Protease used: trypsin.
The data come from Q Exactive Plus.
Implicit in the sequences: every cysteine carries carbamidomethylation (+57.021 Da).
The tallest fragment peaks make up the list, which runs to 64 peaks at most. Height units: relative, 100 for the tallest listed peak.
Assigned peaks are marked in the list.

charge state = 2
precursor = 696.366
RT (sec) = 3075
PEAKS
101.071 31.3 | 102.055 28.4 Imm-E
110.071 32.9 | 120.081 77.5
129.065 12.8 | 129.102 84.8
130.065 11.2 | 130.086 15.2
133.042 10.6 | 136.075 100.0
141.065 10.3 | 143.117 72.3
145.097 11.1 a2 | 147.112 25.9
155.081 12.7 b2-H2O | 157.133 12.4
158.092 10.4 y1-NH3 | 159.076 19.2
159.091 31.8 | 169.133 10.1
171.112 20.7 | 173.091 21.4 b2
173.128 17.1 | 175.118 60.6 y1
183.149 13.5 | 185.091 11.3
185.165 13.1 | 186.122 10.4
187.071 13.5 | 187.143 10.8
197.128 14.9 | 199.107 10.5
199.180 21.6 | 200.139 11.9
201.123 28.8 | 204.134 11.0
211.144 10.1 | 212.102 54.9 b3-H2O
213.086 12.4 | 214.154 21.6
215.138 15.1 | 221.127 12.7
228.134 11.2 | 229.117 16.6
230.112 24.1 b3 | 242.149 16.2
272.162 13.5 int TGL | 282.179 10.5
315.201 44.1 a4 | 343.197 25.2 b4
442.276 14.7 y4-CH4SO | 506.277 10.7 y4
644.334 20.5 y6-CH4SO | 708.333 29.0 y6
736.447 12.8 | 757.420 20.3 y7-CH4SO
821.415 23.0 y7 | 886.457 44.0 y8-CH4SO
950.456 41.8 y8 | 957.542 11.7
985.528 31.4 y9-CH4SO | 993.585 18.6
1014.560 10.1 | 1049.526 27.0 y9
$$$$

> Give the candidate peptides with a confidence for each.
* ATGLVEISDM(ox)LAR: high

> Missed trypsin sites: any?
None were missed.

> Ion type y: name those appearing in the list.
y1, y4, y6, y7, y8 and y9.